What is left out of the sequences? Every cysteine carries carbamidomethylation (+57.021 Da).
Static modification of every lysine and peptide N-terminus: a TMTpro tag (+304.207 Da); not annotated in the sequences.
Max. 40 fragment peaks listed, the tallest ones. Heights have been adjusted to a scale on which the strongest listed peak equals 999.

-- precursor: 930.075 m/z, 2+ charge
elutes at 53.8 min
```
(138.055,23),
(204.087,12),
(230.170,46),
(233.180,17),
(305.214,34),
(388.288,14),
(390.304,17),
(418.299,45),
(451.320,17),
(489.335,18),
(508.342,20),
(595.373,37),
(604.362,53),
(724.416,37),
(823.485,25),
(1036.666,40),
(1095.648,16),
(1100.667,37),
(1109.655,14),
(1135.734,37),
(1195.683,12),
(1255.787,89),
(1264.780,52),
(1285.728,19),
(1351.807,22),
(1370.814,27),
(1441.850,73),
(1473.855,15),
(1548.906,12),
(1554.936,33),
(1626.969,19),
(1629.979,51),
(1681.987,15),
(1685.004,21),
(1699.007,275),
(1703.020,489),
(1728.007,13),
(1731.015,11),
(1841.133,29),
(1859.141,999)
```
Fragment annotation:
451.320 y1 +K
508.342 y2 +G
595.373 y3 +S
724.416 y4 +E
823.485 y5 +V
1255.787 y6 +K
1370.814 y7 +D
1441.850 y8 +A
418.299 b1 +I
489.335 b2 +A
604.362 b3 +D
1036.666 b4 +K
1135.734 b5 +V
1264.780 b6 +E
1351.807 b7 +S
390.304 a1
1859.141 prec
305.214 tag ion
Peptide matches:
1) IADKVESGK: firm
Monoisotopic mass: 1858.1345 Da
Backbone bonds with an ion: 8 of 8
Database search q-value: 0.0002
Organism: Rattus norvegicus

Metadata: The sample derives from Rattus norvegicus. Sample details: material: hippocampus; time: young adult (8 weeks old at start); tmt mix: ethanol gavage and water gavage rats; fraction: 9. The peptides come from proteins digested with trypsin. MS/MS acquired on Q Exactive HF.